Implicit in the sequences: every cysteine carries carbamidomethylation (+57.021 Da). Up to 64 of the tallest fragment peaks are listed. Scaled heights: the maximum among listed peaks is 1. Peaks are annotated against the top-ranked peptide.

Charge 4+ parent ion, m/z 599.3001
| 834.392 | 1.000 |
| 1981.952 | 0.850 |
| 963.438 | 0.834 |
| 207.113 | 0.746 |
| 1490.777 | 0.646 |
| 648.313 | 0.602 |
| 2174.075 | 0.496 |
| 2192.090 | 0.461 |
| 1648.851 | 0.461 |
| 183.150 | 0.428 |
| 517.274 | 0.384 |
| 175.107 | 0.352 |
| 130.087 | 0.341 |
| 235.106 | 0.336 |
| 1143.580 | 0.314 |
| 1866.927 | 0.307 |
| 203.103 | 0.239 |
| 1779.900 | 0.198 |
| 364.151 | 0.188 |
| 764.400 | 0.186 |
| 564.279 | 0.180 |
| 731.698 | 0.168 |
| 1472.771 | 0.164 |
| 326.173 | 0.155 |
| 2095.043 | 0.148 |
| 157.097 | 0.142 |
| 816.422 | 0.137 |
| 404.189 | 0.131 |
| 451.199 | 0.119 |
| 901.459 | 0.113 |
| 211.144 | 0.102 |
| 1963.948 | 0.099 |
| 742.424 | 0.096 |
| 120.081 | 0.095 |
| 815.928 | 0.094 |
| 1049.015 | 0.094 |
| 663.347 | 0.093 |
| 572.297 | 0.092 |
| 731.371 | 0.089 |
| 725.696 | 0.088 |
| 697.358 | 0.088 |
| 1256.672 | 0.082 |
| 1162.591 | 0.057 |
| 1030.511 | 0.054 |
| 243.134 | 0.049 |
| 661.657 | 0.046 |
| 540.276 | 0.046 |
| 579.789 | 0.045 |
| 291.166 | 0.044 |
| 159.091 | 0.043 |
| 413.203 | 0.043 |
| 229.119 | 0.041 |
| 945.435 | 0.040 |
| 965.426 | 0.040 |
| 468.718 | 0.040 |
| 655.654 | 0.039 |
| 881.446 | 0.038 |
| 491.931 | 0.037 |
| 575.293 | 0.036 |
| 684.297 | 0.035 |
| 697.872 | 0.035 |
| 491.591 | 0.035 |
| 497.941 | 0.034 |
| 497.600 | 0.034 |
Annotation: 291.17 = y3 +GSK, 451.20 = y4 +C, 564.28 = y5 +L, 663.35 = y6 +V, 764.40 = y7 +T, 901.46 = y8 +H, 1030.51 = y9 +E, 1143.58 = y10 +L, 572.30 = y10^2, 1256.67 = y11 +I, 1490.78 = y13 +PH, 497.60 = y13^3, 1648.85 = y15 +GT, 1779.90 = y16 +M, 1866.93 = y17 +S, 1981.95 = y18 +D, 2095.04 = y19 +L, 2192.09 = y20 +P, 731.37 = y20^3, 203.10 = b2 +TT, 130.09 = y1-NH3, 1472.77 = y13-H2O, 815.93 = y15-H2O^2, 816.42 = y15-NH3^2, 881.45 = y16-H2O^2, 1963.95 = y18-H2O, 2174.08 = y20-H2O, 175.11 = a2, 183.15 = internal PL-CO, 211.14 = internal PL, 229.12 = internal LD, 243.13 = internal LE, 326.17 = internal PLD, 413.20 = internal PLDS
Matches:
#1 TTPLDSMGTPHILEHTVLCGSK 99%
Mods: only the fixed ones
Calculated mass: 2393.1719 Da
Precursor mass error: -0.3 ppm
Intensity explained: 56%
Backbone bonds with an ion: 16 of 21
Observed mass: 2393.171 Da

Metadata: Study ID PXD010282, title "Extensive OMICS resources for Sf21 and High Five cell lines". The study covers Spodoptera frugiperda and Trichoplusia ni. Sample details: strain: High Five; material: cells; extract: tryptic peptides, high pH reversed-phase prefractionated; method: MaxQuant Andromeda peak list, HCD FTMS. The proteins underwent trypsin digestion. Fragment peaks have been charge-reduced to 1+ wherever their charge could be determined.